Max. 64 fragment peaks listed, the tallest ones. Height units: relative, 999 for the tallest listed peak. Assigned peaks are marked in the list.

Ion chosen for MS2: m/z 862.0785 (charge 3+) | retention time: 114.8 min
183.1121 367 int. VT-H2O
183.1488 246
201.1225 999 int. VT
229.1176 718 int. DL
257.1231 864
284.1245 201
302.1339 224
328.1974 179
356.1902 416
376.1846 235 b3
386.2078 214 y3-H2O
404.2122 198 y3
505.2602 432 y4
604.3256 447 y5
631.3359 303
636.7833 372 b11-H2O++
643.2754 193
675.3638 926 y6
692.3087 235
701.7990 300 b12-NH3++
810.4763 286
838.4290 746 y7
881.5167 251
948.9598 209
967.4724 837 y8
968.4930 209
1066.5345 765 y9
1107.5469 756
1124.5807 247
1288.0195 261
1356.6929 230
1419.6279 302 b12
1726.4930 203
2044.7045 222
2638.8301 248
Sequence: FDLVYHNENGTEVVEYAVTQEK (confidence 90%)
Mods: none | Formula: C115H170N28O40 | Calculated monoisotopic mass: 2583.2129 Da | Error: +0.3 ppm | Share of listed intensity explained: 57% | Bond coverage: 9 of 21 | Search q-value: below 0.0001 | Protein: Coilin (Coil, Q5SU73)

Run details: The biological source of the sample is Mus musculus. Sample conditions: strain: Pkd1 flox/flox; Pax8rtTA; TetOCre; material: primary kidney cell culture; extract: anti-Anks3 immunoprecipitate, 75 kDa gel band. For digestion, trypsin was used. Spectra from Q Exactive Plus.